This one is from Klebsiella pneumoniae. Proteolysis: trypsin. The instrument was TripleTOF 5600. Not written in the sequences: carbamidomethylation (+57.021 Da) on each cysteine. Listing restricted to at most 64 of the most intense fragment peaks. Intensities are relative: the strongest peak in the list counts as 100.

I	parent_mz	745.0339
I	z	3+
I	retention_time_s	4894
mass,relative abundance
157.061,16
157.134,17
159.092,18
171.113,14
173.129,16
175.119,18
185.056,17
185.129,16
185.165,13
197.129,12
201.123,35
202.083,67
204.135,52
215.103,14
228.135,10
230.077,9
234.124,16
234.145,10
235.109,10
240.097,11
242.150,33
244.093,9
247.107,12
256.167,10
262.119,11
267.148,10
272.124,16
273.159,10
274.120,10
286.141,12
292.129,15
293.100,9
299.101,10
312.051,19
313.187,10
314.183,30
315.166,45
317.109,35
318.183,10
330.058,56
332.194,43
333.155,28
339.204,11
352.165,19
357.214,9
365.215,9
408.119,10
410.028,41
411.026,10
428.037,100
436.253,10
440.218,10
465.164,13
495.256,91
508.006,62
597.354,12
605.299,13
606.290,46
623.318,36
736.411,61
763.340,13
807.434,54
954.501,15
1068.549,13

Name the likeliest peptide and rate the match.
NSDFFGLVDGLNFALQYQGK
Certainty: near certain, 99%

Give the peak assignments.
| m/z | ion |
|---|---|
| 185.056 | b2-17 |
| 202.083 | b2 |
| 204.135 | y2 |
| 272.124 | internal VDG |
| 286.141 | internal DGL |
| 299.101 | b3-18 |
| 313.187 | internal ALQ |
| 314.183 | y3-18 |
| 315.166 | y3-17 |
| 317.109 | b3 |
| 318.183 | internal FGL |
| 332.194 | y3 |
| 333.155 | internal NFA |
| 352.165 | internal FFG |
| 495.256 | y4 |
| 606.290 | y5-17 |
| 623.318 | y5 |
| 763.340 | b7-18 |
| 807.434 | y7 |
| 954.501 | y8 |
| 1068.549 | y9 |